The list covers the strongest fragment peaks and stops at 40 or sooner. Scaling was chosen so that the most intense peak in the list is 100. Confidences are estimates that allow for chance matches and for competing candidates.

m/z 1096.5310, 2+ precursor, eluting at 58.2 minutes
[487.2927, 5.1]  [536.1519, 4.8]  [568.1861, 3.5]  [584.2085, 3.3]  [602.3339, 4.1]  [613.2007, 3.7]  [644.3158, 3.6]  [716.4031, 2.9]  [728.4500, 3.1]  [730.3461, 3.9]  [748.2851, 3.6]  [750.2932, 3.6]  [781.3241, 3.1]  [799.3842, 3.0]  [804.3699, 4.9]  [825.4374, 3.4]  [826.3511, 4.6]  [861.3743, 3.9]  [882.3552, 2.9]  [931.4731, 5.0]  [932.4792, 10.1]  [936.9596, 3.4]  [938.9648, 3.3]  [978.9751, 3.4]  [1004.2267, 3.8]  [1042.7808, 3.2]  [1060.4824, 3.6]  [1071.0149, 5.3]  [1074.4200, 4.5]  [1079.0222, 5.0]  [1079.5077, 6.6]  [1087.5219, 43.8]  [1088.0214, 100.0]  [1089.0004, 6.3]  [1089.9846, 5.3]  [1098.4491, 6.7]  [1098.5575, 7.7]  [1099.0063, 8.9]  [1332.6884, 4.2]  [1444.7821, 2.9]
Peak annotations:
y4 487.2927
y5 602.3339
y8 931.4731
y13 1444.7821
b6 748.2851
b7 861.3743
precursor-H2O++ 1087.5219
precursor-NH3++ 1088.0214
Likeliest peptide: W[Oxidation]NTDNTLGTEITVEDQLAR
Estimated probability: 0.25

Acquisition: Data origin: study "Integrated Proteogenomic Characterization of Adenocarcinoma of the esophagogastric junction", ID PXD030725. The material is from Homo sapiens. Sample details: material: esophagogastric junction tissue. Peptides were produced with trypsin as the protease. Recorded on autoflex.